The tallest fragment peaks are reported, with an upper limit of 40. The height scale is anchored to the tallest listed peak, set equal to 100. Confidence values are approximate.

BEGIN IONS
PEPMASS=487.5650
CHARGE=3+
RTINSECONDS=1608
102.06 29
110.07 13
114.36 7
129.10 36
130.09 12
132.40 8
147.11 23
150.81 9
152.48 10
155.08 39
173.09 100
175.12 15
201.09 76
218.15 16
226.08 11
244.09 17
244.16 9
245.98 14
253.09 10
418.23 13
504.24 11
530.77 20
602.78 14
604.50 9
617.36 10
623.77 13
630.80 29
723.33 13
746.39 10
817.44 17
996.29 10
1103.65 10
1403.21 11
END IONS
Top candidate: AEAENEAEAKAEAK
Certainty: very strong, 99%
PTMs: none
Elemental formula: C59H97N17O26
Precursor error: -4.0 ppm
Order not shown by the fragments: A1-E2, A3-E4, N5-E6, A9-K10, A11-E12
Peak labels: 102.06 = E immonium | 129.10 = y1-H2O | 130.09 = y1-NH3 | 147.11 = y1 | 173.09 = a2 | 201.09 = b2 | 218.15 = y2 | 226.08 = int. EN-H2O | 244.09 = int. EN | 418.23 = y4 | 530.77 = y10²⁺ | 617.36 = y6 | 630.80 = y12²⁺ | 746.39 = y7 | 817.44 = y8

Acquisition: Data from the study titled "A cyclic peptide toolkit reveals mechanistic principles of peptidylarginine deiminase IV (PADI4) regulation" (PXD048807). The sample derives from Mus musculus. Conditions of this sample: strain: E14 mouse embryonic stem cells; material: cell lysate; genotype: stable expression of human PADI4; extract: cyclic peptide pull-down. The peptides result from digestion with trypsin. Spectra were acquired by HCD fragmentation; the instrument was Q Exactive.